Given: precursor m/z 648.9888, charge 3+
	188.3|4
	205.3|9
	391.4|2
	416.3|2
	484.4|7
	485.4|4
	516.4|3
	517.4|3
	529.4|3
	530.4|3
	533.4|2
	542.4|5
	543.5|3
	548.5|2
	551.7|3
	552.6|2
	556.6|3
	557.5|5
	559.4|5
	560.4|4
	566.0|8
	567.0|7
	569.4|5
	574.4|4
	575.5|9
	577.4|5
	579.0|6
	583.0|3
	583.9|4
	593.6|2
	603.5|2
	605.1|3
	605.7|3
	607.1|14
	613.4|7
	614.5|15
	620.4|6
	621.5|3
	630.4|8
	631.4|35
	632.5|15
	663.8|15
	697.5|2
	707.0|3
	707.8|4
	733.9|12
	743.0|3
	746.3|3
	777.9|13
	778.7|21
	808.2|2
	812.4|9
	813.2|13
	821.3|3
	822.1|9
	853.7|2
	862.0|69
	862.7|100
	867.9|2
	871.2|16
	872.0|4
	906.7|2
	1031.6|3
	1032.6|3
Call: AQQLQQQMQQISAASVW [fairly confident, 90%]
Explained intensity: 30% | Bond coverage: 7 of 16 | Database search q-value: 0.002 | Measured neutral mass: 1943.945 Da | Peptide ends: one end was not made by the enzyme | Order not shown by the fragments: A1-Q5, Q7-Q10, S15-V16
Fragment assignments:
- 205.3: y1
- 391.4: y3
- 533.4: y5
- 569.4: b5
- 607.1: b10^2+
- 620.4: y6
- 621.5: y6 isotope
- 663.8: b11^2+
- 697.5: b6
- 777.9: b14^2+
- 812.4: b15-18^2+
- 862.0: b16-18^2+
- 871.2: b16^2+

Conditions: Derived from Homo sapiens. Sample conditions: strain: MCF-10A; material: cells, GFP-CELF1 immunoprecipitate gel band; genotype: overexpression of GFP-tagged wild-type CELF1; extract: chymotrypsin digest. Proteins were subjected to digestion with chymotrypsin. The instrument in this experiment was Orbitrap Fusion Lumos; ions were fragmented by CID. Expect fragment mass errors of up to 0.5 m/z.